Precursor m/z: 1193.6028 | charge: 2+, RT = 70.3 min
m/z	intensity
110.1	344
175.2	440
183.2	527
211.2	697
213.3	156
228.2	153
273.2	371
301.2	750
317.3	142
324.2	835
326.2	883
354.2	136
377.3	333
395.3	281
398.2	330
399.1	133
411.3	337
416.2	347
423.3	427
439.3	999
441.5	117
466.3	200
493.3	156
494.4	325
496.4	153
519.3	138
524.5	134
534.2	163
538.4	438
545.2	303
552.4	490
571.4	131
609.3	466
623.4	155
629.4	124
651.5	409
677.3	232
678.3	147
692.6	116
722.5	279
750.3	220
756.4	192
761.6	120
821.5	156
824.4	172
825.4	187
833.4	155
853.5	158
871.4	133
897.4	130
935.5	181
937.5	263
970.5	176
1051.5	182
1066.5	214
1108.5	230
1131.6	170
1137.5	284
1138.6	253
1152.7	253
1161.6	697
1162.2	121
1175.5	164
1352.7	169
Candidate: IDPIIVAPDGSLSGPGM(+15.99)AC(+57.02)TTVAK (prob. 0.98)
Formula: C102H172N26O35S2
Calculated mass: 2385.1920 Da
Share of listed intensity explained: 28%
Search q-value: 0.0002
Precursor neutral mass: 2385.191 Da
Order taken from the database: I1-P3, P8-S13, P15-G16, M17-C19, V22-K24
What each peak is: [(317.3, "y_3"), (519.3, "y_5"), (897.4, "y_8"), (1051.5, "y_10"), (1108.5, "y_11"), (326.2, "b_3"), (439.3, "b_4"), (552.4, "b_5"), (651.5, "b_6"), (722.5, "b_7"), (937.5, "y_9-NH3"), (211.2, "b_2-H2O"), (411.3, "a_4")]

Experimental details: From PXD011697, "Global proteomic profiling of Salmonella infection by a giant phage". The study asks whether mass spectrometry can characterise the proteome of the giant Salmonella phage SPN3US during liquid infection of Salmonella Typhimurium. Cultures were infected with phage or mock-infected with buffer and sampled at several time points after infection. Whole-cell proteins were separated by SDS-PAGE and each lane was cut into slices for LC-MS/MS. Recorded for this sample: organism: Salmonella enterica serovar Typhimurium; material: cells; medium: M9CA medium with glucose. The sample was digested using trypsin. Instrument = Orbitrap Fusion Lumos. Low-resolution MS/MS; allow 0.5 m/z on fragment masses.